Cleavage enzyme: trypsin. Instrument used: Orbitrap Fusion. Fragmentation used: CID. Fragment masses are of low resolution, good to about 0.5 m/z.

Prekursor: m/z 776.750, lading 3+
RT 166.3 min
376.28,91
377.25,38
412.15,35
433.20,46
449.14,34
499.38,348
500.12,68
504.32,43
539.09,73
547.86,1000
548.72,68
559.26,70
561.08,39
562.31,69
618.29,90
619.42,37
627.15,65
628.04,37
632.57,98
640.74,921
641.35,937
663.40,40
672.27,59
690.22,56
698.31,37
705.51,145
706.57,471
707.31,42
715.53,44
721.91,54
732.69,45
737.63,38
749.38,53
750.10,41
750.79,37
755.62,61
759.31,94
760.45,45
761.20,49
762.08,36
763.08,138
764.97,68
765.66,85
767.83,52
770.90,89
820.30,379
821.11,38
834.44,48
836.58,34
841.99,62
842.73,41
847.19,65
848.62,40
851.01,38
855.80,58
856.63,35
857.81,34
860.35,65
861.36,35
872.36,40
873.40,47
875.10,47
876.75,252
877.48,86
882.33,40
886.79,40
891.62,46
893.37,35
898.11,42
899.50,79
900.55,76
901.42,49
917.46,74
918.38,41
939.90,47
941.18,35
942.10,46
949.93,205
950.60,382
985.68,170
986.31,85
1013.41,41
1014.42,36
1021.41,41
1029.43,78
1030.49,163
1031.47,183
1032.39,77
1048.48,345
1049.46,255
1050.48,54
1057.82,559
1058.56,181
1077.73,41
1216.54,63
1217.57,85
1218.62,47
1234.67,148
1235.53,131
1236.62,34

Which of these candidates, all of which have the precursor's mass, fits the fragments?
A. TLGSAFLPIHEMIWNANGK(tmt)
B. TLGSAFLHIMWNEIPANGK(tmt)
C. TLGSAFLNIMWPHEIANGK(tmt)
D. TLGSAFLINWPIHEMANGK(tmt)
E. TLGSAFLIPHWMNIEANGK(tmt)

Answer: C

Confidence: 99%
Identified fragments:
m/z 547.86: y8 2+
m/z 641.35: y9 2+
m/z 1057.82: y17 2+
m/z 706.57: y10 2+
m/z 820.30: y12 2+
m/z 499.38: y7 2+
m/z 1048.48: b10
m/z 1049.46: b10 M+1
m/z 876.75: y13 2+
m/z 949.93: y14 2+
m/z 1031.47: b10-NH3
m/z 985.68: y15 2+
m/z 1030.49: b10-H2O
m/z 1234.67: b11
m/z 705.51: y17 3+
m/z 763.08: y11 2+
m/z 1235.53: b11 M+1
m/z 376.28: y1
m/z 618.29: y4
m/z 770.90: precursor-H2O 3+
m/z 1217.57: b11-NH3
m/z 1032.39: b10-NH3 M+1
m/z 917.46: b9
m/z 1218.62: b11-NH3 M+1
m/z 433.20: y2
m/z 918.38: b9 M+1
m/z 619.42: y4 M+1